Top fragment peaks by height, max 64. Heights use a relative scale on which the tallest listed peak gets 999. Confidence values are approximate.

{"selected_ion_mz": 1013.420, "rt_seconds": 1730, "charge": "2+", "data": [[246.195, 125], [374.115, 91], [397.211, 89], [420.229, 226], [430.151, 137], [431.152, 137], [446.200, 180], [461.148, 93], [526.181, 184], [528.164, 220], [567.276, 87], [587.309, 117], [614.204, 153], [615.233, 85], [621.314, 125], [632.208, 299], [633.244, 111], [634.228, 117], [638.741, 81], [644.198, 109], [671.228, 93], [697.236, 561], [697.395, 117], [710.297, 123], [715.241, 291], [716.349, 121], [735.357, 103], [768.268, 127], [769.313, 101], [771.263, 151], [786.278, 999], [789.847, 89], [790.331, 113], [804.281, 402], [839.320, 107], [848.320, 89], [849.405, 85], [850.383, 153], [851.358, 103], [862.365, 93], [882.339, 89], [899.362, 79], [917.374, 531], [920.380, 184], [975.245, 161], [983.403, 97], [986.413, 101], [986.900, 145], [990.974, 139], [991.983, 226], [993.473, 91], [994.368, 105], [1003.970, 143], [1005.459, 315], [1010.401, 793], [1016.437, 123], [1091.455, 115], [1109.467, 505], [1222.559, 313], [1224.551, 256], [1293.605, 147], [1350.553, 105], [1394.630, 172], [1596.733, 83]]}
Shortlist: {"C[+39.9949]EEETTALVC[+57.0215]DNGSGLC[+57.0215]K": "70%", "anything else": "30%"}
Marked peaks: b7-H2O 786.278, y9 1010.401, b8 917.374, y10 1109.467, b7 804.281, y11 1222.559, b6-H2O 715.241, y3 420.229, y13 1394.630, y8 850.383, y12 1293.605, y6 621.314, b9 1016.437, y10-H2O 1091.455, y7 735.357, b8-H2O 899.362

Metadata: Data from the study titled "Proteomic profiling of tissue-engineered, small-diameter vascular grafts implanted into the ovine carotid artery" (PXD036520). The biological source of the sample is Ovis aries. The proteins were cleaved with trypsin. The measurements were made on timsTOF Pro.